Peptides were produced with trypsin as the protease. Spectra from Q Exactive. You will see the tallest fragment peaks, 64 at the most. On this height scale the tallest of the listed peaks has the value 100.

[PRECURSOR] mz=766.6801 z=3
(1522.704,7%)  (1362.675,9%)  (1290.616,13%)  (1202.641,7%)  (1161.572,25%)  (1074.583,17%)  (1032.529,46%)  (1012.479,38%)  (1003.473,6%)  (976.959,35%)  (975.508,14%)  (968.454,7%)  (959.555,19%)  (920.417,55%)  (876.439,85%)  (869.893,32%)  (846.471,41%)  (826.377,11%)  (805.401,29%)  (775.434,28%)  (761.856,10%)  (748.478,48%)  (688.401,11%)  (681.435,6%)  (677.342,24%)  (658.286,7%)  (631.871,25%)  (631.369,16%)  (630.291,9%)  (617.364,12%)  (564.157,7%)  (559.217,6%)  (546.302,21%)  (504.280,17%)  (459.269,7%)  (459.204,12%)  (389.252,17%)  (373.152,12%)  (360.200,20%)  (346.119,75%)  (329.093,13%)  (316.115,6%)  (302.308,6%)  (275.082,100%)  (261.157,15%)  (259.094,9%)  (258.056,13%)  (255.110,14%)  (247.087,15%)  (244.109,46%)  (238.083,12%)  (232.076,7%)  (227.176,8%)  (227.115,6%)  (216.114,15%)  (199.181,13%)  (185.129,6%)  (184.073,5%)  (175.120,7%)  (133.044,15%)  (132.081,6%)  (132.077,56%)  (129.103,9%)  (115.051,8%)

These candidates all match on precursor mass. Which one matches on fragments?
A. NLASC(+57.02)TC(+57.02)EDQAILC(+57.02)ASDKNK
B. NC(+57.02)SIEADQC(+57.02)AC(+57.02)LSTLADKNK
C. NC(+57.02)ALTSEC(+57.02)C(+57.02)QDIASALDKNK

Select C (NC(+57.02)ALTSEC(+57.02)C(+57.02)QDIASALDKNK).

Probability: 0.99
Fragment annotation:
m/z 129.10: y1-H2O
m/z 133.04: Imm-C(cam)
m/z 185.13: AL internal
m/z 232.08: C(+57.02)A internal
m/z 247.09: a2
m/z 258.06: b2-NH3
m/z 261.16: y2
m/z 275.08: b2
m/z 329.09: b3-NH3
m/z 346.12: b3
m/z 389.25: y3
m/z 459.20: b4
m/z 504.28: y4
m/z 564.16: C(+57.02)C(+57.02)QD internal
m/z 617.36: y5
m/z 688.40: y6
m/z 761.86: y13++
m/z 775.43: y7
m/z 826.38: y14++
m/z 846.47: y8
m/z 869.89: y15++
m/z 920.42: y16++
m/z 959.56: y9
m/z 968.45: y17-NH3++
m/z 976.96: y17++
m/z 1003.47: y18-H2O++
m/z 1012.48: y18++
m/z 1074.58: y10
m/z 1202.64: y11
m/z 1362.68: y12
m/z 1522.70: y13